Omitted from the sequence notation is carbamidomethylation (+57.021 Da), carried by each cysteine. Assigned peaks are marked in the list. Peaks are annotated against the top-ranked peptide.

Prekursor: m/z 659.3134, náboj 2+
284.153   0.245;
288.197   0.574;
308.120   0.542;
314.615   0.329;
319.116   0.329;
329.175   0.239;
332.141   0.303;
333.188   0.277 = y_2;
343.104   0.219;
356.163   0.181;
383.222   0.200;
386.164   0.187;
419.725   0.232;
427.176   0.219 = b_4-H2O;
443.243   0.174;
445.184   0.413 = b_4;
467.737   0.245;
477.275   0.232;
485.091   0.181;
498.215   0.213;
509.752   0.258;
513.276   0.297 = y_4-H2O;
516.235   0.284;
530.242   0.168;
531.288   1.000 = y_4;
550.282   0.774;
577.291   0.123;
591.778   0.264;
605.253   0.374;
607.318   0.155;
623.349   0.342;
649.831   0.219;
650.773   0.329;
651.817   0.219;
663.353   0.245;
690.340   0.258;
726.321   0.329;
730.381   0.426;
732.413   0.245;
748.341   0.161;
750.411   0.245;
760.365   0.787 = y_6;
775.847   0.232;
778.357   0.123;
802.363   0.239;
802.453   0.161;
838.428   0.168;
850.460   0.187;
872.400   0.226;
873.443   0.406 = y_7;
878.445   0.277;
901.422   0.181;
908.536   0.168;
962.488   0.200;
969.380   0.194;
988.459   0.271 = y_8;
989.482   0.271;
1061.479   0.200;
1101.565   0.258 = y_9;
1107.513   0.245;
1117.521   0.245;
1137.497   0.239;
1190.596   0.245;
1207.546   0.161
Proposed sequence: SELDLNDPTWK, 0.99
Elemental formula: C58H88N14O21 | Calculated monoisotopic mass: 1316.6248 Da | Precursor mass error: -9.6 ppm | Matched intensity: 22% | Cleavages seen: 6 of 10 | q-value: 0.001 | Specificity: one end was not made by the enzyme | Order not shown by the fragments: S1-E2, N6-D7, P8-T9, W10-K11

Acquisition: The digestion used trypsin.